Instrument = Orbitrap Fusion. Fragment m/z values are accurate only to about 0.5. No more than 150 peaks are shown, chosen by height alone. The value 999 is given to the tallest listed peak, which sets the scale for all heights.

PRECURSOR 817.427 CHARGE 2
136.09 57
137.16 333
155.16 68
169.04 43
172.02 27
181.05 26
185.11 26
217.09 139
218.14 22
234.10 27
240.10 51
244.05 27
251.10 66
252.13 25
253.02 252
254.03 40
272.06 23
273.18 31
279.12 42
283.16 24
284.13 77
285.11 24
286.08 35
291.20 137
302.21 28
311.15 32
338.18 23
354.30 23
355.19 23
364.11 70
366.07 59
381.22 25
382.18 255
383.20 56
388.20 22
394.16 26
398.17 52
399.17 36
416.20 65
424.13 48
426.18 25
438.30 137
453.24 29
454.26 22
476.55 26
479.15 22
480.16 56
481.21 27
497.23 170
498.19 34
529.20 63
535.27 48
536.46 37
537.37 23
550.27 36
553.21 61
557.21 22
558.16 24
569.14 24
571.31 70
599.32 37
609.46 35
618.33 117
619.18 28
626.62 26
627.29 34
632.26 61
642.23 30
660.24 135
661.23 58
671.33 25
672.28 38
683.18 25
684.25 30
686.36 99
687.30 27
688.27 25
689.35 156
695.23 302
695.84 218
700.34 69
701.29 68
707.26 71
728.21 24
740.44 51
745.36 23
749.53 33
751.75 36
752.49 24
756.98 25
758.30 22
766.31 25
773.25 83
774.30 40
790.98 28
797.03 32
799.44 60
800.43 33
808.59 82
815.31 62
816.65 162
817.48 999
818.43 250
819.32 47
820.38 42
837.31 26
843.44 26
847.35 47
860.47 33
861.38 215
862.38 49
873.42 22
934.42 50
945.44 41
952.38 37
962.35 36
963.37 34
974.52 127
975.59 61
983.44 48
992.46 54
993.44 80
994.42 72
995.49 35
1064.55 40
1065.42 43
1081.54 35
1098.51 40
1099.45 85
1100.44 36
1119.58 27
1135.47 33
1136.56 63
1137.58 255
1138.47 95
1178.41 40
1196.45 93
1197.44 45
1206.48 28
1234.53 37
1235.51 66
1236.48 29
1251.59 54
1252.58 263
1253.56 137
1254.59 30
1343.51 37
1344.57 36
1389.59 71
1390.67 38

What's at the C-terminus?
Lysine (K).

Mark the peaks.
155.16 y1; 291.20 y2; 438.30 y3; 553.21 y4; 689.35 y5; 861.38 y7; 974.52 y8; 1137.58 y9; 1252.58 y10; 1389.59 y11; 695.23 y11^2+; 382.18 b3; 497.23 b4; 660.24 b5; 773.25 b6; 945.44 b8; 1081.54 b9; 1196.45 b10; 1343.51 b11; 137.16 y1-H2O; 273.18 y2-H2O; 535.27 y4-H2O; 671.33 y5-H2O; 843.44 y7-H2O; 1119.58 y9-H2O; 364.11 b3-H2O; 479.15 b4-H2O; 642.23 b5-H2O; 217.09 a2; 632.26 a5; 745.36 a6; 808.59 precursor-H2O^2+; 136.09 imm(Y); 383.20 b3 13C; 498.19 b4 13C; 661.23 b5 13C; 774.30 b6 13C; 862.38 y7 13C; 975.59 y8 13C; 1138.47 y9 13C; 1197.44 b10 13C; 1253.56 y10 13C; 1344.57 b11 13C; 1390.67 y11 13C

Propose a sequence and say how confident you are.
MLHDYIGDK(+8)DFK(+8)K(+8), 99%

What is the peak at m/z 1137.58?
The peak at m/z 1137.58 is assigned to y9, which represents the last 9 residues (YIGDKDFKK), charge 1+.

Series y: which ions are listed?
y1, y2, y3, y4, y5, y7, y8, y9, y10 and y11.